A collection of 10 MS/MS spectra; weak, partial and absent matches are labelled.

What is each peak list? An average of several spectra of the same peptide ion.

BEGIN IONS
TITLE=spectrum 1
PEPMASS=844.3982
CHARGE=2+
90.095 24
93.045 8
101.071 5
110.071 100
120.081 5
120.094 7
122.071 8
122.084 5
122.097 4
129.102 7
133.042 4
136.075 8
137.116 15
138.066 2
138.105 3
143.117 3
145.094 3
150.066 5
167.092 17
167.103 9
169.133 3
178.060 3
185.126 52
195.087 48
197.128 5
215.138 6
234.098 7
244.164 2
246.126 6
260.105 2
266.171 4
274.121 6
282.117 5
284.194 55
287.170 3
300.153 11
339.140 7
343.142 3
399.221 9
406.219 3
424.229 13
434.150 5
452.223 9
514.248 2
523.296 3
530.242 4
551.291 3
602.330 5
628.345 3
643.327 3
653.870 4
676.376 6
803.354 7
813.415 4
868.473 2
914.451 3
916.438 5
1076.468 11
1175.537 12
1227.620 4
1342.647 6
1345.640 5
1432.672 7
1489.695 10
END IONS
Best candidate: HGSGIVC[Carbamidomethyl]LC[Propionamide]ITDDR[Propionamide]
ID confidence: 0.90
Competing matches: none
Elemental formula: C68H114N22O24S2
Theoretical neutral mass: 1686.7818 Da
Residues the ladder does not order: H1-G2, C7-R14
Assigned peaks: 110.07 = Imm-H, 133.04 = Imm-C(cam), 167.09 = a2, 195.09 = b2, 282.12 = b3, 339.14 = b4, 424.23 = a5, 452.22 = b5, 523.30 = a6, 551.29 = b6

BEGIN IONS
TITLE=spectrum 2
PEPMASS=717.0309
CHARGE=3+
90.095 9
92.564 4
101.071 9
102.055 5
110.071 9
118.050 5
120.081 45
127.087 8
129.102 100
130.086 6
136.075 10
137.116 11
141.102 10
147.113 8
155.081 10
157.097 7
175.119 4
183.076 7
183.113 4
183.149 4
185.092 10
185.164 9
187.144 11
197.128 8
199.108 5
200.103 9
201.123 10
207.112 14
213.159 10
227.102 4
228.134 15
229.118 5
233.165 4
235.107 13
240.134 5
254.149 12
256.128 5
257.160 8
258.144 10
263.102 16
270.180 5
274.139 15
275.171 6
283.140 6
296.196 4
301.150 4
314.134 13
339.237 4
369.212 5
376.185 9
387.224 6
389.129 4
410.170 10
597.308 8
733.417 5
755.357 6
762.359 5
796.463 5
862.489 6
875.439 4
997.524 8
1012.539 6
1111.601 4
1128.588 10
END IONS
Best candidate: AQTISFEDFITYK[Label:13C(6)15N(2)]GEQGAK[Label:13C(6)15N(2)]
ID confidence: 0.90
Competing matches: none
Elemental formula: C84[13C]12H145N19[15N]4O32
Theoretical neutral mass: 2148.0710 Da
Protein match: Ribosome-binding ATPase YchF (ychF, P0ABU2)
Residues the ladder does not order: A1-Q2, I4-I10, T11-Y12, G14-K19
Assigned peaks: 101.07 = Imm-Q, 102.06 = Imm-E, 120.08 = Imm-F, 136.08 = Imm-Y, 137.12 = y1-H2O, 183.08 = b2-NH3, 200.10 = b2, 283.14 = b3-H2O, 301.15 = b3, 597.31 = y6, 733.42 = y7, 997.52 = y9

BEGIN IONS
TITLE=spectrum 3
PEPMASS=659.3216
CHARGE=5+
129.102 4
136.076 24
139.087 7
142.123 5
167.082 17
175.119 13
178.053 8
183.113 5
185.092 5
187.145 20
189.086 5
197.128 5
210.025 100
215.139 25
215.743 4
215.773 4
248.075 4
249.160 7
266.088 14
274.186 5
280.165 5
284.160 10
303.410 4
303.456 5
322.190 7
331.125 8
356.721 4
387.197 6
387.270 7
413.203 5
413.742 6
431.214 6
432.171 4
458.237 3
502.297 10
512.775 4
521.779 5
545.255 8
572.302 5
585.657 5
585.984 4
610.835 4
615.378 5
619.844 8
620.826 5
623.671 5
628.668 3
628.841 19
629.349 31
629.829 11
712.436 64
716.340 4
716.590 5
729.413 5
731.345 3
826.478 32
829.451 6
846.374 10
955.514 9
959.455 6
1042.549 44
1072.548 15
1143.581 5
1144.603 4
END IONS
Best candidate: M[Oxidation]AENINYGYTDDRVYSKLTSENPIDLVR
ID confidence: 0.90
Competing matches: none
Elemental formula: C142H222N38O50S
Theoretical neutral mass: 3291.5718 Da
Residues the ladder does not order: M1-K17
Assigned peaks: 136.08 = Imm-Y, 175.12 = y1, 274.19 = y2, 331.13 = int. SEN, 356.72 = y6 2+, 387.27 = y3, 413.74 = y7 2+, 431.21 = int. LTSE, 432.17 = int. TSEN, 502.30 = y4, 512.78 = y9-H2O 2+, 521.78 = y9 2+, 572.30 = y10 2+, 615.38 = y5, 619.84 = y11-H2O 2+, 628.84 = y11 2+, 712.44 = y6, 826.48 = y7, 955.51 = y8, 1042.55 = y9

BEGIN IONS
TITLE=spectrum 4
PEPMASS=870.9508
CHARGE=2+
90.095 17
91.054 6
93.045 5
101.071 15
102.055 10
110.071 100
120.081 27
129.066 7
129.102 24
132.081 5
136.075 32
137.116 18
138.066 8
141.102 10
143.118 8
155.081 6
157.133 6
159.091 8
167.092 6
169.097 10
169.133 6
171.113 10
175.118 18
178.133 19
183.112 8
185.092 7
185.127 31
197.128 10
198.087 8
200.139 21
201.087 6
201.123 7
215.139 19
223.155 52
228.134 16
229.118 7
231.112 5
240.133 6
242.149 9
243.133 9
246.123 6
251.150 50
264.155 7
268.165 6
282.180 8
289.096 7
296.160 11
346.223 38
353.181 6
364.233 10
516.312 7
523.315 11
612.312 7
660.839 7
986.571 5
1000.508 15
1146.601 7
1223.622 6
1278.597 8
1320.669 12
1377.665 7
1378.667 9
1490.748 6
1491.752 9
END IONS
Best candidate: HLIVYDEGNLFSAPR[Label:13C(6)15N(4)]
ID confidence: 0.90
Competing matches: none
Elemental formula: C73[13C]6H119N17[15N]4O23
Theoretical neutral mass: 1739.8870 Da
Protein match: 3-mercaptopyruvate sulfurtransferase (sseA, P31142)
Residues the ladder does not order: H1-L2, Y5-D6, E7-A13
Assigned peaks: 102.06 = Imm-E, 110.07 = Imm-H, 120.08 = Imm-F, 136.08 = Imm-Y, 141.10 = int. AP-CO, 169.10 = int. AP, 185.13 = y1, 200.14 = int. NL-CO, 223.16 = a2, 228.13 = int. NL, 251.15 = b2, 282.18 = y2, 346.22 = b3-H2O, 364.23 = b3, 1000.51 = y9, 1278.60 = y11, 1377.67 = y12, 1378.67 = y12 iso1, 1490.75 = y13, 1491.75 = y13 iso1

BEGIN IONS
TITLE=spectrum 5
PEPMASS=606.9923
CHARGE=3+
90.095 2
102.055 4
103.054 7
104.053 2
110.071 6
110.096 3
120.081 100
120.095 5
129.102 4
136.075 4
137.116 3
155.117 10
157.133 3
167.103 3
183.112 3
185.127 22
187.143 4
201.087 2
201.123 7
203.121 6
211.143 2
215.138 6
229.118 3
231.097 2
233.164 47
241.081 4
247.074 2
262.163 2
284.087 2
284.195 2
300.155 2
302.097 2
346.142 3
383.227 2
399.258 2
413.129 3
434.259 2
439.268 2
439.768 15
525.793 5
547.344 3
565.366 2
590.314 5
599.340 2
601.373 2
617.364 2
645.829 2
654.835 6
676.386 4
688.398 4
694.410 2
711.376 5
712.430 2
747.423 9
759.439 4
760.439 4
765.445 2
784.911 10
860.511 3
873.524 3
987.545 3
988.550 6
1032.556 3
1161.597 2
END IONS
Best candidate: FIFLEEGDIAEITR[Label:13C(6)15N(4)]R
ID confidence: 0.60
Competing matches: none
Assigned peaks: 102.06 = Imm-E, 120.08 = Imm-F, 233.16 = a2, 284.09 = int. EGD-H2O, 300.16 = int. DIA, 302.10 = int. EGD

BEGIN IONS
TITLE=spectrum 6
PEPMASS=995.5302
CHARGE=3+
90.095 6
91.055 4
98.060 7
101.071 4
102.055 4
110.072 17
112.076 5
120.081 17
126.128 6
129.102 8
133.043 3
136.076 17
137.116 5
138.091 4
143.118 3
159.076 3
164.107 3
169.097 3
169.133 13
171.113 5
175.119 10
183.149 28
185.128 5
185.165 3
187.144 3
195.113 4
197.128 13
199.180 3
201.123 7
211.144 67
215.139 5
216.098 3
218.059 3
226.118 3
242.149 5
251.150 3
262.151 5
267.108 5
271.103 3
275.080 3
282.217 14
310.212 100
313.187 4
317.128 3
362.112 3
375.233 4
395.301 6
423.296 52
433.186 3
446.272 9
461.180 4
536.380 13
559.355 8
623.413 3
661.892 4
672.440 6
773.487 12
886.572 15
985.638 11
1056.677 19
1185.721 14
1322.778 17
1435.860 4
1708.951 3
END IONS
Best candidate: [Acetyl]-IGVILSGC[Carbamidomethyl]GVYDGSEIHEAVLTLLAISR
ID confidence: 0.99
Competing matches: none
Elemental formula: C132H218N34O42S
Theoretical neutral mass: 2983.5689 Da
Protein match: Glyoxalase ElbB (elbB, P0ABU5)
Residues the ladder does not order: I1-D12, G13-E15
Assigned peaks: 102.06 = Imm-E, 110.07 = Imm-H, 133.04 = Imm-C(cam), 136.08 = Imm-Y, 175.12 = y1, 185.13 = a2, 195.11 = b2-H2O, 262.15 = y2, 275.08 = int. GC[Carbamidomethyl]G, 317.13 = int. C[Carbamidomethyl]GV, 362.11 = int. SGC[Carbamidomethyl]G, 375.23 = y3, 446.27 = y4, 559.36 = y5, 661.89 = y12 2+, 672.44 = y6, 773.49 = y7, 886.57 = y8, 985.64 = y9, 1056.68 = y10, 1185.72 = y11, 1322.78 = y12, 1435.86 = y13, 1708.95 = y16

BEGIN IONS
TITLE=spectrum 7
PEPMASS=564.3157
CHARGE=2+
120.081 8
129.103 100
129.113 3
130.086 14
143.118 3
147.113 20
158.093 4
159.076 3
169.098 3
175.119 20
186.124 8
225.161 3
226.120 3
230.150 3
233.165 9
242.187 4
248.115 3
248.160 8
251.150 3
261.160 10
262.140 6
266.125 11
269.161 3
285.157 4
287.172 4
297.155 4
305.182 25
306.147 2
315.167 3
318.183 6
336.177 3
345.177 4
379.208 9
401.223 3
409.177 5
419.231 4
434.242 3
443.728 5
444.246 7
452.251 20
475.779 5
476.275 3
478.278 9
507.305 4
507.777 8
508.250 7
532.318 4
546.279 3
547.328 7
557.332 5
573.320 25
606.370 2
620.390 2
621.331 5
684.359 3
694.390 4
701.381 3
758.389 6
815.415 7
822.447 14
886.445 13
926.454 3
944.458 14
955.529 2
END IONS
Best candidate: LKGAHIVM[Oxidation]DK
ID confidence: 0.99
Competing matches: none
Elemental formula: C49H86N14O14S
Theoretical neutral mass: 1126.6169 Da
Protein match: UDP-N-acetylglucosamine 1-carboxyvinyltransferase (murA, P0A749)
Residues the ladder does not order: G3-A4
Assigned peaks: 129.10 = y1-H2O, 130.09 = y1-NH3, 147.11 = y1, 225.16 = b2-NH3, 242.19 = b2, 262.14 = y2, 345.18 = y3-CH4SO, 409.18 = y3, 443.73 = y8 2+, 444.25 = y4-CH4SO, 475.78 = y9-CH4SO 2+, 476.28 = y9-CH4SO 2+ iso1, 507.31 = b5, 507.78 = y9 2+, 508.25 = y4, 532.32 = prec-CH4SO 2+, 557.33 = y5-CH4SO, 620.39 = b6, 621.33 = y5, 694.39 = y6-CH4SO, 758.39 = y6, 822.45 = y8-CH4SO, 886.45 = y8

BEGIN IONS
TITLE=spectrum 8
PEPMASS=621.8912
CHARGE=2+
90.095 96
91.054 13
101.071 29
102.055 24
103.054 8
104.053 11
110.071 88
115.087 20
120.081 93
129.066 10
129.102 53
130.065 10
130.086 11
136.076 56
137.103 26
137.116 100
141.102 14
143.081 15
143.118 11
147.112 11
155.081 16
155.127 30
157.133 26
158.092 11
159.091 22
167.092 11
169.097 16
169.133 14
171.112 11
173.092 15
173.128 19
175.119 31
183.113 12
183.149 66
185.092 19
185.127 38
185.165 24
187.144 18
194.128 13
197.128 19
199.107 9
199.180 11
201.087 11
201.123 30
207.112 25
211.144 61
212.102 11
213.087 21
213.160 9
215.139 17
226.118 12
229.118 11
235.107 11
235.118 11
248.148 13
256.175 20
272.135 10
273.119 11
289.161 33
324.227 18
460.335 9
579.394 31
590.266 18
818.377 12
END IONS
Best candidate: AAISGQK[Label:13C(6)15N(2)]PLITK[Label:13C(6)15N(2)]
ID confidence: 0.90
Competing matches: none
Elemental formula: C43[13C]12H99N11[15N]4O16
Theoretical neutral mass: 1241.7678 Da
Protein match: Large ribosomal subunit protein uL5 (rplE, P62399)
Residues the ladder does not order: S4-K7, P8-T11
Assigned peaks: 101.07 = Imm-Q, 115.09 = a2, 137.12 = y1-H2O, 143.08 = b2, 155.13 = y1, 256.18 = b3, 579.39 = y5

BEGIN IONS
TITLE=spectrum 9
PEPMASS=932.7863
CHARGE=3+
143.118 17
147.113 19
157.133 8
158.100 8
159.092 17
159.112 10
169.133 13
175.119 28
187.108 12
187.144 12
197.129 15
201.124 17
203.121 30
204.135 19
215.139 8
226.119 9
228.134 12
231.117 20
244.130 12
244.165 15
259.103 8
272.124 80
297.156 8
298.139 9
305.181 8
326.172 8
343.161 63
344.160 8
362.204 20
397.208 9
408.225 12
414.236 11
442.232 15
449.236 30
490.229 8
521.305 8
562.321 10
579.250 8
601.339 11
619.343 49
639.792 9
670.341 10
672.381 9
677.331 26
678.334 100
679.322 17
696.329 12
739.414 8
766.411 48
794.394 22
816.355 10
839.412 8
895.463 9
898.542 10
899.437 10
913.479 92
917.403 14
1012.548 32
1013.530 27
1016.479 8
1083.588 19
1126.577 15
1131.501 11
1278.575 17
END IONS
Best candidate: GIASMHC[Carbamidomethyl]SANVGEKGDVAVFFGLSGTGK
ID confidence: 0.90
Competing matches: none
Elemental formula: C120H190N34O39S2
Theoretical neutral mass: 2795.3371 Da
Protein match: Phosphoenolpyruvate carboxykinase (ATP) (pckA, P22259)
Residues the ladder does not order: G1-V17
Assigned peaks: 143.12 = a2, 147.11 = y1, 187.11 = y2-NH3, 204.14 = y2, 272.12 = int. GDV, 305.18 = y3, 343.16 = int. GDVA, 344.16 = int. GDVA iso1, 362.20 = y4, 414.24 = int. VGEK, 449.24 = y5, 562.32 = y6, 619.34 = y7, 766.41 = y8, 895.46 = y9-H2O, 913.48 = y9, 1012.55 = y10, 1083.59 = y11

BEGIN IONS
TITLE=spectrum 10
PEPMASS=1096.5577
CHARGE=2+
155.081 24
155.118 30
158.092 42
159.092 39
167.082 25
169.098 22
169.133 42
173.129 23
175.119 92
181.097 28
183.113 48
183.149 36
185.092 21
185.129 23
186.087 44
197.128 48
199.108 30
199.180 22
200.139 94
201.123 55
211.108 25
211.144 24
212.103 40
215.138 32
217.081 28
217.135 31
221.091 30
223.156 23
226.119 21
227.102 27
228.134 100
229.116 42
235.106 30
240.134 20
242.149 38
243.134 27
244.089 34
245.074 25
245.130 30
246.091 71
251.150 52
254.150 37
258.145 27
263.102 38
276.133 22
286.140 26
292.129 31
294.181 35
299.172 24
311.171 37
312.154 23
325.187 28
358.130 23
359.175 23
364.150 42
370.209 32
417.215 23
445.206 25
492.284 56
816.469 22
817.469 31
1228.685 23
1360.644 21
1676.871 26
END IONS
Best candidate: EVGVDVVAEATGLFLTDETAR
ID confidence: 0.60
Competing matches: none
Assigned peaks: 158.09 = y1-NH3, 175.12 = y1, 201.12 = a2, 211.11 = b2-H2O, 229.12 = b2, 258.15 = a3, 286.14 = b3

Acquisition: The material is from Escherichia coli. Fragmentation was done with HCD.